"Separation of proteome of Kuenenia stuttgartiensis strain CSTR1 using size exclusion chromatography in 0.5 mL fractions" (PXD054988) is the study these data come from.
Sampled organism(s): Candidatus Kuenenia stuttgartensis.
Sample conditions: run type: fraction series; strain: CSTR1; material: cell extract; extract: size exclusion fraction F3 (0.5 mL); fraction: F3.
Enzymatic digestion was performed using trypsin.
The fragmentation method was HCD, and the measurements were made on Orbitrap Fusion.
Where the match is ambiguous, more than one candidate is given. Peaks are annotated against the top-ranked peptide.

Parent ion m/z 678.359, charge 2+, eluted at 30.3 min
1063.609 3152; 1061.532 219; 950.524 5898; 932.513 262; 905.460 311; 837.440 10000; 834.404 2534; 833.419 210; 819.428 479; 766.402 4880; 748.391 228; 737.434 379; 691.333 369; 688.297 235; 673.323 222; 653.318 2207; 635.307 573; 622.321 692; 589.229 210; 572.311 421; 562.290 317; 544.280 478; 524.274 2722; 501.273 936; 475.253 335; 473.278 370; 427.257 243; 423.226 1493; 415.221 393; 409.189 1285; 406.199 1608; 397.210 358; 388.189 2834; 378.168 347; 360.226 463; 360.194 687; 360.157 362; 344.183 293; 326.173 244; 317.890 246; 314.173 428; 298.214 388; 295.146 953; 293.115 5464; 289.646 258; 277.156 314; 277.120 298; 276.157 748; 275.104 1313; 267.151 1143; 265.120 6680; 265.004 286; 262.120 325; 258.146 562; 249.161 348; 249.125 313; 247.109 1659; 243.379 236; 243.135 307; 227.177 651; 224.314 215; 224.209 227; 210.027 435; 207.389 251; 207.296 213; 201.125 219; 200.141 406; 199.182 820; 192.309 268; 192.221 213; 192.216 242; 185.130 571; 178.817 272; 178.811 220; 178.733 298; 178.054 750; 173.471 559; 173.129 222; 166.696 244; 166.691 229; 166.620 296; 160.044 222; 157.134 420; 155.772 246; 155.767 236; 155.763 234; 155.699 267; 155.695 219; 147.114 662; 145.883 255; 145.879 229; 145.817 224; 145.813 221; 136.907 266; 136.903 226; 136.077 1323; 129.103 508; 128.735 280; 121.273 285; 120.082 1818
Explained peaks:
y1+ +K: 147.114
y2+ +E: 276.157
y3+ +F: 423.226
y4+ +T: 524.274
y5+ +E: 653.318
y6+ +L: 766.402
y7+ +A: 837.440
y8+ +L: 950.524
y9+ +L: 1063.609
b2+ +EY: 293.115
b3+ +L: 406.199
y1-H2O+: 129.103
y2-H2O+: 258.146
y5-H2O+: 635.307
y6-H2O+: 748.391
y7-H2O+: 819.428
y8-H2O+: 932.513
b2-H2O+: 275.104
b3-H2O+: 388.189
b4-H2O+: 501.273
b5-H2O+: 572.311
a2+: 265.120
LA-CO internal: 157.134
LA internal: 185.130
LL-CO internal: 199.182
LL internal: 227.177
LE internal: 243.135
TF internal: 249.125
YL-CO internal: 249.161
FE internal: 277.120
YL internal: 277.156
LLA internal: 298.214
ALE internal: 314.173
LET-H2O internal: 326.173
LET internal: 344.183
ETF-H2O internal: 360.157
ETF internal: 378.168
ALET internal: 415.221
LALE internal: 427.257
imm(F): 120.082
imm(Y): 136.077
Candidate: EYLLALETFEK (0.99)
Bonds covered: 9 of 10 | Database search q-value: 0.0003 | Source protein: Uncharacterized protein (KsCSTR_31700, Q1Q4X4) | Protein positions: 188-198 | Protein's organism: Kuenenia stuttgartiensis | Observed mass: 1354.703 Da | Residues whose order the peaks leave open: E1-Y2